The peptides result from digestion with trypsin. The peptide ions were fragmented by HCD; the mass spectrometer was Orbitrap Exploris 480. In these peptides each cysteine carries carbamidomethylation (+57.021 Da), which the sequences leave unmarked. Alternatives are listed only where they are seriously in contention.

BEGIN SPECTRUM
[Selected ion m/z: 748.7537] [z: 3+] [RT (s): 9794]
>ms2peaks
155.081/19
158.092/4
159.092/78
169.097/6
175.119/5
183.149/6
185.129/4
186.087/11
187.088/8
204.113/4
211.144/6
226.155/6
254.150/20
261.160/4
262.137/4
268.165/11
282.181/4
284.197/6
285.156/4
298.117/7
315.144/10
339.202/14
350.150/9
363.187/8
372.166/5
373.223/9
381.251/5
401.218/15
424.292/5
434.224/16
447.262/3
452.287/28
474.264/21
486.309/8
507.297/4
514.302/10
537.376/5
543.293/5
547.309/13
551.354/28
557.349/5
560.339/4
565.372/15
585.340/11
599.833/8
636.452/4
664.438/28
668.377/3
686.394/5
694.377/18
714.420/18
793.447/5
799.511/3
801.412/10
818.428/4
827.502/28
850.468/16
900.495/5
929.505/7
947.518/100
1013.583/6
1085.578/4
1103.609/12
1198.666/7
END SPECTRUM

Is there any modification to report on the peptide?
Nope.

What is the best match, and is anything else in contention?
IPAVALVYWQGVPGVFLATDK
Probability: 0.99
Lower-ranked matches: none in contention

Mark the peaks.
947.518 is y9 | 159.092 is Imm-W | 827.502 is b8 | 551.354 is internal-PAVALV | 664.438 is b7 | 452.287 is b5 | 474.264 is y9 2+ | 254.150 is internal-GVP | 155.081 is internal-PG | 694.377 is y6 | 850.468 is y8 | 434.224 is y4 | 565.372 is b6 | 401.218 is internal-PGVF | 339.202 is internal-PAVA | 547.309 is y5 | 1103.609 is y11 | 186.087 is internal-QG | 268.165 is internal-PAV | 585.340 is internal-PGVFLA | 315.144 is internal-WQ | 514.302 is internal-PGVFL | 350.150 is internal-YW | 363.187 is y3 | 929.505 is y9-H2O | 1198.666 is b11 | 284.197 is internal-VAL | 169.097 is internal-PA | 1013.583 is b9 | 211.144 is b2 | 183.149 is a2 | 793.447 is y7 | 381.251 is b4 | 372.166 is internal-WQG | 424.292 is a5 | 537.376 is a6 | 261.160 is internal-FL | 185.129 is internal-AL | 158.092 is internal-QG-CO | 262.137 is y2 | 282.181 is b3 | 285.156 is internal-QGV | 799.511 is a8 | 447.262 is internal-ALVY

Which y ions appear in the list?
y2, y3, y4, y5, y6, y7, y8, y9 and y11.

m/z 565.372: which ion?
The ion b6 gives the peak at m/z 565.372; it corresponds to the first 6 residues (IPAVAL), charge 1+.

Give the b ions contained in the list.
b2, b3, b4, b5, b6, b7, b8, b9 and b11.